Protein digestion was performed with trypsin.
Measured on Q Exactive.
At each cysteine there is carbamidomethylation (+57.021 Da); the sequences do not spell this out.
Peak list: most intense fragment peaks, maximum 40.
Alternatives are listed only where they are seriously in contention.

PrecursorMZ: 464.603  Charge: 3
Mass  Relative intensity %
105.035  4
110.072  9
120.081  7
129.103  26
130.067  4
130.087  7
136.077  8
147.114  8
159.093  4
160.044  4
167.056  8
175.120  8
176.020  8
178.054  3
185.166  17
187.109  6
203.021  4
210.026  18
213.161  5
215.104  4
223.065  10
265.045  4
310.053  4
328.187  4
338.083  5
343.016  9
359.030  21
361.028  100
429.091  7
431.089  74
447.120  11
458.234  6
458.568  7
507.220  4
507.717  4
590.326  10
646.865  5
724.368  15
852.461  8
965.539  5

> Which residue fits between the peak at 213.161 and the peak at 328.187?
A residue mass of 115.027, that of aspartate (D), matches the observed gap of 115.026.

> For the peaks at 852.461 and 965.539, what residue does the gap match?
Difference 113.078, in line with leucine or isoleucine (L/I) (residue mass 113.084).

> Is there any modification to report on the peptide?
The answer is no.

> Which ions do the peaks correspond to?
| m/z | ion |
|---|---|
| 175.12 | y1 |
| 724.37 | y6 |
| 852.46 | y7 |
| 965.54 | y8 |
| 590.33 | y10^2 |
| 646.87 | y11^2 |
| 213.16 | b2 |
| 328.19 | b3 |
| 185.17 | a2 |
| 136.08 | imm(Y) |

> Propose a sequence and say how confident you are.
{"VLDVLKSEGYIR": "confident, 99%"}

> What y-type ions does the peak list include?
y1, y6, y7, y8, y10 and y11.